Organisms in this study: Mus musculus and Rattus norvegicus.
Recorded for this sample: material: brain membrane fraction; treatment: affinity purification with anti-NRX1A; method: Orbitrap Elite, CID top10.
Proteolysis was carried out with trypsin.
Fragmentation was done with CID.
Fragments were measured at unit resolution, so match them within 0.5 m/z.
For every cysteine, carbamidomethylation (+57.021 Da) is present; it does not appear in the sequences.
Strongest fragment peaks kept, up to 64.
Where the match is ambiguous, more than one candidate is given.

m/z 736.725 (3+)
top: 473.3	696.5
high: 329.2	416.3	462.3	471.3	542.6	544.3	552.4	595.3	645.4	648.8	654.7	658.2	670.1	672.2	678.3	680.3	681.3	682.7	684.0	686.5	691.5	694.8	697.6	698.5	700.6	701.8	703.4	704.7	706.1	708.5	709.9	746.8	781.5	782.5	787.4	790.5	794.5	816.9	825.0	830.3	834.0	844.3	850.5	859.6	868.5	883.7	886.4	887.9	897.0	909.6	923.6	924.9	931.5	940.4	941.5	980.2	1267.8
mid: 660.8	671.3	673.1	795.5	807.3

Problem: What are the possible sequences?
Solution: EVLSLSSPGKPATPGAATAGSPGR
Confidence: 0.99

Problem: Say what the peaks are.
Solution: y3+ at 329.2, y4+ at 416.3, y5+ at 473.3, y6+ at 544.3, y7+ at 645.4, y9+ at 787.4, y10+ at 844.3, y11+ at 941.5, y11++ at 471.3, y15++ at 670.1, y16++ at 698.5, y18++ at 790.5, y19++ at 834.0, b13+ at 1267.8, b17++ at 782.5, b19++ at 868.5, b20++ at 897.0, b21++ at 940.4, b19-H2O++ at 859.6, b21-H2O++ at 931.5, b22-H2O++ at 980.2, y17++ or b16++ at 746.8

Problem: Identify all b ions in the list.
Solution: b13, b17, b19, b20 and b21.

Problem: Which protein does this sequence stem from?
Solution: Adhesion G protein-coupled receptor B2 (Adgrb2, Q8CGM1, Mus musculus), residues 755 to 778 (other genes whose proteins hold it: 1).

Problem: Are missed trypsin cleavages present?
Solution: None present.